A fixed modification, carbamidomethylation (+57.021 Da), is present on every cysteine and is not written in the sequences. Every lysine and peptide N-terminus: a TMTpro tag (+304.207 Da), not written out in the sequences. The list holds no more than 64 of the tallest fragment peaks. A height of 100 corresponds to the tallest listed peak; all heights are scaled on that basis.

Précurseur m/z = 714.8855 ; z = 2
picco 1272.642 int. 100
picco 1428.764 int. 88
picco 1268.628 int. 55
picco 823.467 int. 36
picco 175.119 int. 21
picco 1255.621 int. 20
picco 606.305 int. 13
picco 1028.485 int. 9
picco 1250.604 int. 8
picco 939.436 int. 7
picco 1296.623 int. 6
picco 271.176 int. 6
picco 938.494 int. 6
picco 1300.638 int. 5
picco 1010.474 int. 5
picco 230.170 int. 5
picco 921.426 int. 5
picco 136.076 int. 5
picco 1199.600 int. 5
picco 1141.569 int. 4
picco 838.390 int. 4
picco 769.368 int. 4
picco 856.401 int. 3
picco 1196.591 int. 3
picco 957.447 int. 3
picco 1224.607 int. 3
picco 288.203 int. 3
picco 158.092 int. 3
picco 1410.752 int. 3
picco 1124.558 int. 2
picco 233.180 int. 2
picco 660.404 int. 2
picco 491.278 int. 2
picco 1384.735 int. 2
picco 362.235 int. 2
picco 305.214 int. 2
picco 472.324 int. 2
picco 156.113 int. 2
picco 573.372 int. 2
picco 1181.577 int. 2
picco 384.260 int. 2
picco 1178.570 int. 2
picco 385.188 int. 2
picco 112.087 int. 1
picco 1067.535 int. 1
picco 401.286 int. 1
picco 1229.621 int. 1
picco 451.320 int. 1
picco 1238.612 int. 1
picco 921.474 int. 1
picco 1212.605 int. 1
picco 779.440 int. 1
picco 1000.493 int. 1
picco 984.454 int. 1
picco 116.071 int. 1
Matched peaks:
* 1428.764 = parent
* 823.467 = y7
* 175.119 = y1
* 606.305 = b3
* 1028.485 = b7
* 939.436 = b6-18
* 271.176 = y2-17
* 938.494 = y8
* 1010.474 = b7-18
* 136.076 = imm. Y
* 1141.569 = b8
* 838.390 = b5-18
* 769.368 = b4
* 856.401 = b5
* 957.447 = b6
* 288.203 = y2
* 158.092 = y1-17
* 660.404 = y6
* 491.278 = b2
* 362.235 = b1
* 305.214 = intact tag
* 472.324 = y4
* 573.372 = y5
* 384.260 = y3-17
* 112.087 = imm. R-17
* 1067.535 = y9
* 401.286 = y3
* 921.474 = y8-17
* 1000.493 = a7
Proposed peptide: GEDYSTAILR
Assignment confidence: near certain, 99%
Calculated monoisotopic mass: 1427.7581 Da | Error: -1.2 ppm | Share of listed intensity explained: 50% | Backbone bonds with an ion: 9 of 9 | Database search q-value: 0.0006 | Source protein: Transitional endoplasmic reticulum ATPase (LOC103049372, A0A9F5J2X7) | Residues: 17-26 | Species: Python bivittatus | Stretches of unproven order: none

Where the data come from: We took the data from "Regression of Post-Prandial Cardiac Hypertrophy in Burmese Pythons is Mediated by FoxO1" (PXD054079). Sampled organism(s): Python bivittatus. The sample: material: heart ventricle tissue; mixed: pooled feeding timepoints (TMT multiplex). The protease here was trypsin. For these measurements the instrument was Q Exactive HF-X. Where isotope peaks gave a fragment's charge, it was converted to its singly charged m/z.